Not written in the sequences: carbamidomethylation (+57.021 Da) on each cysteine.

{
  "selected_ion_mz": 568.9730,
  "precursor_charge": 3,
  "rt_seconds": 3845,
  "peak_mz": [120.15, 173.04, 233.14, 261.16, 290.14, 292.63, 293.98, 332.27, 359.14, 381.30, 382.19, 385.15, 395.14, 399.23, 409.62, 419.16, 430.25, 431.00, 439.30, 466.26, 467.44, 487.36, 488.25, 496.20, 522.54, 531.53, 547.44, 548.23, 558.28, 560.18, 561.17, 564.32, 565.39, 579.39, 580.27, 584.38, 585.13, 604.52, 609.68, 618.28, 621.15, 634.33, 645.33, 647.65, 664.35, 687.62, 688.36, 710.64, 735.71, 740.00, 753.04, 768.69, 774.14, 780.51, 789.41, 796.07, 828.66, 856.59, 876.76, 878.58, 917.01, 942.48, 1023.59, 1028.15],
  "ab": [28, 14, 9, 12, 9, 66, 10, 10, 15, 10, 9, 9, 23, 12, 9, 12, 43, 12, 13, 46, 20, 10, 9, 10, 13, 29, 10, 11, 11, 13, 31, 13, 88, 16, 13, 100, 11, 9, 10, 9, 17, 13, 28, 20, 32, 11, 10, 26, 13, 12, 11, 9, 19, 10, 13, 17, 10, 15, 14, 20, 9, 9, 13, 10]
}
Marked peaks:
- y3+ +LAR, 359.14
- y4+ +A, 430.25
- y5+ +G, 487.36
- y6+ +P, 584.38
- y6++, 292.63
- y9+ +DNE, 942.48
- b3+ +(+43.01)-HTL, 395.14
- b4+ +A, 466.26
- b5+ +V, 565.39
- b6+ +V, 664.35
- b10++, 561.17
- b4+ isotope, 467.44
Assignment: (+43.01)-HTLAVVVDNEPGALAR [moderate]
Neutral mass: 1703.897 Da

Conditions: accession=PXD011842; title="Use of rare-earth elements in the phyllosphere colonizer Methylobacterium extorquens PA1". Sample from Methylorubrum extorquens PA1. The proteins underwent trypsin digestion. How were the spectra acquired? On Orbitrap Fusion, using HCD. Fragment masses are of low resolution, good to about 0.5 m/z.